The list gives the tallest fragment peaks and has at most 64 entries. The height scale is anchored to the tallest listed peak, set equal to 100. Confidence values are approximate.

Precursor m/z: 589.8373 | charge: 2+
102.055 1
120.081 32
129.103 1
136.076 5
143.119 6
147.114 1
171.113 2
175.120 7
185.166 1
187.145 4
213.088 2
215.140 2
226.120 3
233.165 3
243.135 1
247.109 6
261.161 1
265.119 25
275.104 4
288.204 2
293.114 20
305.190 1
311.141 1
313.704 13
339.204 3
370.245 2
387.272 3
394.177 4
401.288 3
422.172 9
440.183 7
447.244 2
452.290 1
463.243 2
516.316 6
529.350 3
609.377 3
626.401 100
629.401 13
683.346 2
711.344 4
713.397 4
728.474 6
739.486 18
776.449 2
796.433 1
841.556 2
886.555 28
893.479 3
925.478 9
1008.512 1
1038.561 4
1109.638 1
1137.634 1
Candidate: EYFLPQLIR (confidence 99%)
Modifications: none; Chemical formula: C57H87N13O14; Mass error: +8.9 ppm; Cleavages seen: 7 of 8; From protein: Methionine synthase (DVU_1585, Q72BP9); Position in protein: 650-658; Species: Nitratidesulfovibrio vulgaris; Order not shown by the fragments: E1-Y2
Explained peaks:
mz,ion
102.055,a1
120.081,imm F
136.076,imm Y
175.120,y1
226.120,internal PQ
233.165,internal FL-CO
261.161,internal FL
265.119,a2
275.104,b2-H2O
288.204,y2
293.114,b2
305.190,y5-NH3^2
311.141,internal YF
313.704,y5^2
339.204,internal LPQ
370.245,y6^2
401.288,y3
422.172,b3-H2O
440.183,b3
452.290,internal LPQL
529.350,y4
609.377,y5-NH3
626.401,y5
739.486,y6
886.555,y7

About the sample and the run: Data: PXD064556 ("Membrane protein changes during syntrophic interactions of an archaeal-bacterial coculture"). Organisms in this study: Nitratidesulfovibrio vulgaris str. Hildenborough and Methanococcus maripaludis S2. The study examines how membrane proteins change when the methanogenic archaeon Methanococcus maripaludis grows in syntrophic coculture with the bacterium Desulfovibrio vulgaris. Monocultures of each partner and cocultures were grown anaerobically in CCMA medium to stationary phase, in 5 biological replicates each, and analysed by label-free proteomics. The sample: material: whole cells; medium: CCMA medium, anaerobic, 37 °C; time: stationary phase. Proteins were cut into peptides with trypsin. Mass spectrometer: Orbitrap Exploris 480. Fragmentation method: HCD.